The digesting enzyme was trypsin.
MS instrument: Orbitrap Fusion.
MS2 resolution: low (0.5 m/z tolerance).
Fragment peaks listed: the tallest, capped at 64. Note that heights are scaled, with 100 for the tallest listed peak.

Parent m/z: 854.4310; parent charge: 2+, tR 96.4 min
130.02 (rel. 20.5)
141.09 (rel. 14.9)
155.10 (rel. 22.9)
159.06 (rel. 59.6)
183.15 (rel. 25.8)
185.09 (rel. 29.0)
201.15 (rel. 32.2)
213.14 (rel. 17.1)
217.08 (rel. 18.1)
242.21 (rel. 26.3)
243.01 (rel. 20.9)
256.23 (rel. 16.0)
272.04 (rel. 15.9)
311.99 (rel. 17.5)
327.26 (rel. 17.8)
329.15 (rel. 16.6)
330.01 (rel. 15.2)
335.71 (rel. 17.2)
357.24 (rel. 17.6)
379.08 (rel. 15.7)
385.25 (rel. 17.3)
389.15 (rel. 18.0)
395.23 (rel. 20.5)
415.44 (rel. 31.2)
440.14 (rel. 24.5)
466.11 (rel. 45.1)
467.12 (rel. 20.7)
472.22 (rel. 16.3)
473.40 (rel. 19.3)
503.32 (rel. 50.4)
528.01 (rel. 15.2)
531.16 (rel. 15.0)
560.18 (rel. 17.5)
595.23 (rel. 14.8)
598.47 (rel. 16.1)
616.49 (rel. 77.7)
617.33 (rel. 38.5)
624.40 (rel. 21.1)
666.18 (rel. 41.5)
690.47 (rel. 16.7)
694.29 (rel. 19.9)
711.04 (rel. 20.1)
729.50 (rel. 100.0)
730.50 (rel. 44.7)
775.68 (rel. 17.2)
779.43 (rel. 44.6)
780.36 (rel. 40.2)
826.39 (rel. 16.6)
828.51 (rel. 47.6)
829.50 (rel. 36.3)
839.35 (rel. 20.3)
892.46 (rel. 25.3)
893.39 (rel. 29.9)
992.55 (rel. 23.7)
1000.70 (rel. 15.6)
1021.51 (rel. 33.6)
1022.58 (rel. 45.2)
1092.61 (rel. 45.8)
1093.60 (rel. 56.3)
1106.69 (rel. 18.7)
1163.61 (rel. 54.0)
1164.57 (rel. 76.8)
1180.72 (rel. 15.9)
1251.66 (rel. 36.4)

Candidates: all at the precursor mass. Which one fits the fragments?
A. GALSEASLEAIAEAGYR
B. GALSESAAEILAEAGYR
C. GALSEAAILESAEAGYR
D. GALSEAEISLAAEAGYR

B, GALSESAAEILAEAGYR. Ion matches (b and y): 12 for A, 14 for B, 8 for C and 8 for D.

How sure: 0.99
Marked peaks: [(242.21, "b3"), (329.15, "b4"), (395.23, "y3"), (440.14, "b5-H2O"), (466.11, "y4"), (595.23, "y5"), (616.49, "b7"), (617.33, "b7 iso1"), (666.18, "y6"), (690.47, "y13^2"), (779.43, "y7"), (892.46, "y8"), (1021.51, "y9"), (1092.61, "y10"), (1163.61, "y11")]